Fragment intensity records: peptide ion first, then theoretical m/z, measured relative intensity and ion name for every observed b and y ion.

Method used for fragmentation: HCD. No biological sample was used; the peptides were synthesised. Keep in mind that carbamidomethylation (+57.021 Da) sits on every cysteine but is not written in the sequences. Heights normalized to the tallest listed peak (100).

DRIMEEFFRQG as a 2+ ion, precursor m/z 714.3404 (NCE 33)
- 204.098:6 = y2
- 272.135:10 = b2
- 360.199:5 = y3
- 385.219:2 = b3
- 507.267:6 = y4
- 516.260:2 = b4
- 612.795:23 = b9 2+
- 645.302:9 = b5
- 654.336:15 = y5
- 656.827:100 = y10 2+
- 676.824:5 = b10 2+
- 774.345:15 = b6
- 783.378:12 = y6
- 912.421:9 = y7
- 921.413:11 = b7
- 1043.462:15 = y8
- 1068.482:5 = b8
- 1156.546:11 = y9

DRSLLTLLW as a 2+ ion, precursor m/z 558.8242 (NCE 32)
- 205.097:67 = y1
- 318.181:29 = y2
- 585.336:10 = b5
- 686.383:36 = b6
- 799.467:100 = b7
- 912.551:90 = b8

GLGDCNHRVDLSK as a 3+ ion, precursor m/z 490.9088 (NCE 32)
- 147.113:9 = y1
- 171.113:11 = b2
- 228.134:2 = b3
- 234.145:7 = y2
- 347.229:6 = y3
- 462.256:2 = y4
- 484.767:2 = y8 2+
- 562.749:3 = b10 2+
- 564.783:14 = y9 2+
- 619.291:1 = b11 2+
- 622.296:7 = y10 2+
- 650.807:100 = y11 2+
- 662.807:2 = b12 2+
- 854.484:2 = y7

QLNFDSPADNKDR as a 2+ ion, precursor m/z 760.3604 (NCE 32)
- 175.119:57 = y1
- 242.150:43 = b2
- 290.146:13 = y2
- 356.193:24 = b3
- 408.204:17 = y7 2+
- 418.241:6 = y3
- 451.720:20 = y8 2+
- 503.261:3 = b4
- 509.233:5 = y9 2+
- 532.284:62 = y4
- 582.768:8 = y10 2+
- 618.288:3 = b5
- 639.789:16 = y11 2+
- 647.311:13 = y5
- 696.331:6 = y12 2+
- 705.320:1 = b6
- 718.348:13 = y6
- 815.401:99 = y7
- 902.433:100 = y8
- 1017.460:60 = y9
- 1164.528:31 = y10
- 1278.571:46 = y11
- 1391.655:3 = y12